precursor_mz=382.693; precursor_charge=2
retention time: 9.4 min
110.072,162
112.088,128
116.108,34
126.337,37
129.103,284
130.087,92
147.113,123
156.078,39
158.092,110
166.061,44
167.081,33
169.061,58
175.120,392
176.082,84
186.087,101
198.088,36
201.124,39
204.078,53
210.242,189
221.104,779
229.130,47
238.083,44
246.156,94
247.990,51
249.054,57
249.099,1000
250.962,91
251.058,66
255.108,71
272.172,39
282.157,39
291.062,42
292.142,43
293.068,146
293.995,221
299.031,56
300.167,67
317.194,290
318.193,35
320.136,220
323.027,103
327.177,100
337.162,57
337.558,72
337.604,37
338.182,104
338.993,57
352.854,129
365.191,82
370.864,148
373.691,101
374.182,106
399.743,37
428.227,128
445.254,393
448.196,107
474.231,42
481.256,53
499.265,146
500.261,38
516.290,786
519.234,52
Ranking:
- (-17.03)-QHAQAAR, 0.99
Molecular formula: C31H49N13O10
Matched intensity: 63%
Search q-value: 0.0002
Protein match: E3 ubiquitin-protein ligase KCMF1 (KCMF1, Q9P0J7)
Precursor neutral mass: 763.371 Da
Order not fixed by the main ion series: none
Ion assignments: 110.072: imm. H, 112.088: imm. R-NH3, 158.092: y1-NH3, 175.120: y1, 221.104: a2, 229.130: y2-NH3, 246.156: y2, 249.099: b2, 292.142: a3, 300.167: y3-NH3, 317.194: y3, 320.136: b3, 327.177: y6(2+), 337.162: internal-HAQ, 373.691: p-H2O(2+), 374.182: p-NH3(2+), 428.227: y4-NH3, 445.254: y4, 448.196: b4, 499.265: y5-NH3, 516.290: y5, 519.234: b5

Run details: The sample was taken from Homo sapiens. The digest was prepared with trypsin. The mass spectrometer used was LTQ Orbitrap, with HCD as the fragmentation method.